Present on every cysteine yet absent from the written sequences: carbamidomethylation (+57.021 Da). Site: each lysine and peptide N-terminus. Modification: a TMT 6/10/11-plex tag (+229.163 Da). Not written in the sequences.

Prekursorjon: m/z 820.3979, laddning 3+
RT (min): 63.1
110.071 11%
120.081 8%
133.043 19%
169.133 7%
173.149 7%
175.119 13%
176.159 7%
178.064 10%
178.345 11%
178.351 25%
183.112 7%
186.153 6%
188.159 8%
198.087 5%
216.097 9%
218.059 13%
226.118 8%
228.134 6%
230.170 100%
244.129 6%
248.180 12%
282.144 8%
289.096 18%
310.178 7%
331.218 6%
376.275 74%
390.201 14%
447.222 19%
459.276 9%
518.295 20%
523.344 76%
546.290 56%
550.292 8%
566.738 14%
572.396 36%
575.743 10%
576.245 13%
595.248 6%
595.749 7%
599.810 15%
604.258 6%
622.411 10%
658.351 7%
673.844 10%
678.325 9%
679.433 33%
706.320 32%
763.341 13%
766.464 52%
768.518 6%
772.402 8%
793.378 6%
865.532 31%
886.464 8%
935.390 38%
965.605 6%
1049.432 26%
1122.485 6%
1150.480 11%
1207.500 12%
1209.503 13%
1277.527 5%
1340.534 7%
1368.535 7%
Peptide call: CGVCGGDNTGCQVVSGVFK
Match confidence: firm
Runners-up: none
Modified residues: only the fixed ones | Precursor mass error: -3.7 ppm | Share of listed intensity explained: 67% | Observed mass: 2458.172 Da | Order taken from the database: G6-D7, C11-V13
What each peak is: 120.08 = imm F, 133.04 = imm C(cam), 198.09 = internal NT-H2O, 216.10 = internal NT, 218.06 = internal CG, 226.12 = internal VSG-H2O, 228.13 = internal QV, 230.17 = cleaved tag, 244.13 = internal VSG, 289.10 = internal CQ, 376.28 = y1+, 390.20 = b1+, 447.22 = b2+, 518.30 = a3+, 523.34 = y2+, 546.29 = b3+, 622.41 = y3+, 678.33 = a4+, 679.43 = y4+, 706.32 = b4+, 763.34 = b5+, 766.46 = y5+, 865.53 = y6+, 935.39 = b7+, 1049.43 = b8+, 1122.49 = a9+, 1150.48 = b9+, 1207.50 = b10+

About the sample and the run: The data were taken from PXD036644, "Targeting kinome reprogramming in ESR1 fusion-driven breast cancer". Species listed for the study: Homo sapiens and Mus musculus. Conditions of this sample: material: patient-derived xenograft tumor; clinical group: ER-positive breast cancer; fraction: 05. For digestion, trypsin was used. Acquisition details: instrument LTQ Orbitrap, fragmentation HCD.